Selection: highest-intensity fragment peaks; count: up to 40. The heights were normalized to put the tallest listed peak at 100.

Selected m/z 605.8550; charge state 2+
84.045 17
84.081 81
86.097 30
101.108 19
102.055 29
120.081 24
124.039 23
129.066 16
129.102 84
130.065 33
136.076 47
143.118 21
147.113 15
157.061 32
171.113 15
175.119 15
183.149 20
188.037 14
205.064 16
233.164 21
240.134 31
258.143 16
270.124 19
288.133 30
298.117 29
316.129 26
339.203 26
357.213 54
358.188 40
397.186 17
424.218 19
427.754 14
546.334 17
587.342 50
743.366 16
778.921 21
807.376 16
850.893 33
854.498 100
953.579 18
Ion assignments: 147.113 y1 +K, 587.342 y5, 854.498 y8 +PAV, 427.754 y8^2+, 258.143 b2 +KE, 357.213 b3 +V, 129.102 y1-18, 240.134 b2-18, 339.203 b3-18, 101.108 a1, 84.045 E-18 immonium, 84.081 K-17 immonium, 86.097 L/I immonium, 102.055 E immonium
Sequences that fit:
#1 KEVPAVPETLK, probability 0.90
PTMs: none
Theoretical neutral mass: 1209.6969 Da
Bond coverage: 4 of 10
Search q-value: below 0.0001
Source protein: Large ribosomal subunit protein uL30 (RPL7, P18124)
Species: Homo sapiens
Order not shown by the fragments: K1-E2, P4-V6, P7-L10

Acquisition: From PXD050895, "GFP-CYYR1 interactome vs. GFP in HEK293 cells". Species of origin: Homo sapiens. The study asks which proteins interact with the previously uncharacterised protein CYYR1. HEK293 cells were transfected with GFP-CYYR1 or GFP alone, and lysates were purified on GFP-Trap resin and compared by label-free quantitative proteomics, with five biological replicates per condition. The sample: strain: HEK293; material: cell lysate; extract: GFP-Trap affinity pull-down. Digestion of the proteins employed trypsin. MS/MS on Q Exactive HF-X, fragmentation by HCD.